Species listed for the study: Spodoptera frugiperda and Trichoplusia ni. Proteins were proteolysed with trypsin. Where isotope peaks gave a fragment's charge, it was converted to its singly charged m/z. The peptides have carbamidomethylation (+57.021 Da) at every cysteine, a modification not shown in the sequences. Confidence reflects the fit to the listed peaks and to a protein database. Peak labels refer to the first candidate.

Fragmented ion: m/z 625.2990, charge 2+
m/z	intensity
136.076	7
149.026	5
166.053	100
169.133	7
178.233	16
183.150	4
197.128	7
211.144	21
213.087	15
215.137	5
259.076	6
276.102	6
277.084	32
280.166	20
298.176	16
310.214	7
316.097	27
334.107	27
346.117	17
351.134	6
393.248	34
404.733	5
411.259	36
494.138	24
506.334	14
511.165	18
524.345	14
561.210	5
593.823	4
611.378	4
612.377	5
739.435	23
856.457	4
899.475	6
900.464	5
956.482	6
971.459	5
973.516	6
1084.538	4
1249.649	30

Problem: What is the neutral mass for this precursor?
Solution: 1248.583 Da, found by subtracting 1.00728 from the m/z and multiplying the difference by 2.

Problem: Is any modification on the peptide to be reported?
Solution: Yes, namely oxidation on M11.

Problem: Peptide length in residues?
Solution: Residue count: 11.

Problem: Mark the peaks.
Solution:
- 166.053: y1 +M(+15.99)
- 351.134: y3 +GQ
- 511.165: y4 +C
- 211.144: b2 +IP
- 310.214: b3 +V
- 411.259: b4 +T
- 524.345: b5 +I
- 611.378: b6 +S
- 739.435: b7 +Q
- 899.475: b8 +C
- 956.482: b9 +G
- 1084.538: b10 +Q
- 276.102: y2-H2O
- 277.084: y2-NH3
- 334.107: y3-NH3
- 494.138: y4-NH3
- 393.248: b4-H2O
- 506.334: b5-H2O
- 183.150: a2
- 169.133: int PV-CO
- 197.128: int PV
- 215.137: int TI
- 280.166: int PVT-H2O
- 298.176: int PVT
- 346.117: int QCG

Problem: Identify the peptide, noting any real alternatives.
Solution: IPVTISQCGQM(+15.99)
Chance of being right: 0.99

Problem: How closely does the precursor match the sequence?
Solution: Using the theoretical m/z of 625.2994, one obtains an error of -0.6 ppm.

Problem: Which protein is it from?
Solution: Peptidyl-prolyl cis-trans isomerase (LOC126912208, A0A2H1WPA7, Spodoptera frugiperda), residues 174 to 184; it is shared, with other genes numbering 1.